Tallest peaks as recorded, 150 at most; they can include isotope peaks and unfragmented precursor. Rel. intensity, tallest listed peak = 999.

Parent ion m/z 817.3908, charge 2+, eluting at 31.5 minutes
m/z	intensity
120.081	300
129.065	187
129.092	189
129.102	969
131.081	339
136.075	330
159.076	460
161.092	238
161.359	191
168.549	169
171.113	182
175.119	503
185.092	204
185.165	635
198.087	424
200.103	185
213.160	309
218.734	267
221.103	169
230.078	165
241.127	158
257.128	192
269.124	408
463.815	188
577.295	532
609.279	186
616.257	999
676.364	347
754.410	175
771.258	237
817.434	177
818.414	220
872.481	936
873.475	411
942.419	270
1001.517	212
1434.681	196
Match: AQGGDGFEPVVHHQR
Match confidence: 90%
Modifications: none | Molecular formula: C70H104N24O22 | Calculated monoisotopic mass: 1632.7757 Da | Precursor mass error: -5.3 ppm | Explained intensity: 29% | Bonds covered: 7 of 14 | Neutral mass: 1632.767 Da
Fragment assignments: y1 175.119 | y4 577.295 | y5 676.364 | y7 872.481 | y8 1001.517 | y13 1434.681 | b2 200.103 | b3 257.128 | int(GGD) 230.078 | F immonium 120.081

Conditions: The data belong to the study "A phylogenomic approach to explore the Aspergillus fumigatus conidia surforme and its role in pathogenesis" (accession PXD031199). Conditions of this sample: material: conidial surface peptides (trypsin shaving); medium: potato dextrose agar. The peptides come from proteins digested with trypsin. The spectra were recorded on Q Exactive HF.